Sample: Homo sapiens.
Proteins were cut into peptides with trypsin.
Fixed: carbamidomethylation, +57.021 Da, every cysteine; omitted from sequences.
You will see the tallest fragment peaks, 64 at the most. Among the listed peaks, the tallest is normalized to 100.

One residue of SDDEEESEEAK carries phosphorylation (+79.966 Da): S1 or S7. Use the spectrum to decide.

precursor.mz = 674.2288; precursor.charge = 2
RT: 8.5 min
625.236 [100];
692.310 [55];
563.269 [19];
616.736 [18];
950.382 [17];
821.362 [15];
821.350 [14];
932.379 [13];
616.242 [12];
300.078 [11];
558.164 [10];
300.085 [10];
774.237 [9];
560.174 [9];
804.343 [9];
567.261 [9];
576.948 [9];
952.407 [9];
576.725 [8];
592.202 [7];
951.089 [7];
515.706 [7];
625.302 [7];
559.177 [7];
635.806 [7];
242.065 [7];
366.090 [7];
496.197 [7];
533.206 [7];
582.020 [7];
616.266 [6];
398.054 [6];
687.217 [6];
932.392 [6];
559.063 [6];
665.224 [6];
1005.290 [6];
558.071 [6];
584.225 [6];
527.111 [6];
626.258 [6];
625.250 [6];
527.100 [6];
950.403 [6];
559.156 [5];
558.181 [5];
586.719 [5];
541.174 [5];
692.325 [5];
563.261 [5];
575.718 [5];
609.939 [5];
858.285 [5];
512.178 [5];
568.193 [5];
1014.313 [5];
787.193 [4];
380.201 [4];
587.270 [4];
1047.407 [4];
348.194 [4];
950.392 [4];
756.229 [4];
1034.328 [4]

Checked against y5 at 563.269, y6 at 692.310 and y7 at 821.350: S1 fits, no fit for S7. The site is S1, and the peptide is written S(ph)DDEEESEEAK.

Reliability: 99%
Peak annotations:
* 300.085 = b3-H3PO4
* 398.054 = b3
* 527.100 = b4
* 533.206 = y9^2+
* 558.164 = b5-H3PO4
* 563.269 = y5
* 625.236 = p-H3PO4^2+
* 665.224 = p-H2O^2+
* 687.217 = b6-H3PO4
* 692.310 = y6
* 774.237 = b7-H3PO4
* 821.350 = y7
* 932.379 = y8-H2O
* 950.392 = y8
* 1047.407 = y9-H2O